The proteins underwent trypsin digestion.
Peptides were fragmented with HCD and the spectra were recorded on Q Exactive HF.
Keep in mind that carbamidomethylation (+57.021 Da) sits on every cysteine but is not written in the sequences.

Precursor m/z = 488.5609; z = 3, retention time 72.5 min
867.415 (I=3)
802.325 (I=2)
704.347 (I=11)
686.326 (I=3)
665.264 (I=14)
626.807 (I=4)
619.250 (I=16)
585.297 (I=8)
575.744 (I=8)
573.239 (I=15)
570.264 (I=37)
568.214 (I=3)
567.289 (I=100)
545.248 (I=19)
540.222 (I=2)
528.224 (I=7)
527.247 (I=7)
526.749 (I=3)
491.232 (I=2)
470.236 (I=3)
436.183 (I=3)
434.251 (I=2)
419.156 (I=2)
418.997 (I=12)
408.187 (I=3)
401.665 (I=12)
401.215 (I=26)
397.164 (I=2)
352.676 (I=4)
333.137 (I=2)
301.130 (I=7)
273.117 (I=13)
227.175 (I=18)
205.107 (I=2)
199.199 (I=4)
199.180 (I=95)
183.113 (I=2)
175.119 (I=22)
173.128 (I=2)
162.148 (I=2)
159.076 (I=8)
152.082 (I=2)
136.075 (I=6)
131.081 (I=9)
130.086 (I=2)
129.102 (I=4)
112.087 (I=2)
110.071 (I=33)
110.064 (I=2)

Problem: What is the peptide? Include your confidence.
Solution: LLSANYHPS(+79.97)PER, probability 99%

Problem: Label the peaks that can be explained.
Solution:
175.119 y1
401.215 y3
568.214 y4
665.264 y5
333.137 y5²⁺
802.325 y6
401.665 y6²⁺
540.222 y8²⁺
575.744 y9²⁺
619.250 y10²⁺
227.175 b2
470.236 y4-H3PO4
567.289 y5-H3PO4
704.347 y6-H3PO4
352.676 y6-H3PO4²⁺
867.415 y7-H3PO4
491.232 y8-H3PO4²⁺
526.749 y9-H3PO4²⁺
570.264 y10-H3PO4²⁺
626.807 y11-H3PO4²⁺
199.180 a2
131.081 int. SA-CO
159.076 int. SA
273.117 int. SAN
301.130 int. YH
436.183 int. SANY
110.071 imm H
112.087 imm R-NH3
136.075 imm Y

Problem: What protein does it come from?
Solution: Voltage-dependent T-type calcium channel subunit alpha (cca-1, Q7Z003), residues 997 to 1008.

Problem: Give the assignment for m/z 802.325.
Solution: The signal at m/z 802.325 is annotated y6: the last 6 residues (HPSPER), charge 1+.